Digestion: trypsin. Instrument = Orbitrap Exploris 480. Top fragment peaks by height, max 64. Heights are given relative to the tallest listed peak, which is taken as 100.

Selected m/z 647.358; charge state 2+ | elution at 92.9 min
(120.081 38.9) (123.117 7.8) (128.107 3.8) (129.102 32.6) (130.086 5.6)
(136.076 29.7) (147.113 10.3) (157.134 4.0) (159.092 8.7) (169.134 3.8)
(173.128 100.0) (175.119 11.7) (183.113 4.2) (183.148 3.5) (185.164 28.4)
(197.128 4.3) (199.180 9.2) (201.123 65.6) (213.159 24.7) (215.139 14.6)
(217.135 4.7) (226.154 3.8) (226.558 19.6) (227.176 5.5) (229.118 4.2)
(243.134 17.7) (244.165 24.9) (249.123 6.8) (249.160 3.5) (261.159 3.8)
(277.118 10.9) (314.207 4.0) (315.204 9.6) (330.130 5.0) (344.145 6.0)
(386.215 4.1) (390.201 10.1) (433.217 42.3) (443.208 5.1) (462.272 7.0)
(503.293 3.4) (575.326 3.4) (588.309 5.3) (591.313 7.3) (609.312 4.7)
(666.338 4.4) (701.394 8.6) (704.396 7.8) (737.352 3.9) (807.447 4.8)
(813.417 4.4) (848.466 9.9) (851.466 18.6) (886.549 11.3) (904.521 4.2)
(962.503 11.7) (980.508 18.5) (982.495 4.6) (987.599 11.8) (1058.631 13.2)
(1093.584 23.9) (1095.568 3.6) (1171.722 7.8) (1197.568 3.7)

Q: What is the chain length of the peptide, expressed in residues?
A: Residue count: 11.

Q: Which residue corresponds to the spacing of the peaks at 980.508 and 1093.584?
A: The match is leucine or isoleucine (L/I): gap 113.076, residue mass 113.084.

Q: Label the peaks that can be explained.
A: 147.113 y1 | 244.165 y2 | 315.204 y3 | 462.272 y4 | 591.313 y5 | 704.396 y6 | 851.466 y7 | 980.508 y8 | 1093.584 y9 | 201.123 b2 | 314.207 b3 | 129.102 y1-H2O | 130.086 y1-NH3 | 226.154 y2-H2O | 962.503 y8-H2O | 183.113 b2-H2O | 173.128 a2 | 215.139 int. IE-CO | 243.134 int. IE | 249.123 int. EF-CO | 261.159 int. FL | 277.118 int. EF | 390.201 int. IEF | 120.081 Imm-F

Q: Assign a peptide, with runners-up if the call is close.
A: TVIEFLEFAPK
Confidence in the match: high
Apparently also in the isolation window: VLIIDDVLATGGTALALKR [z=3] - 175.119 y1 | 213.159 b2 | 886.549 y9 | 987.599 y10 | 1058.631 y11 | 1171.722 y12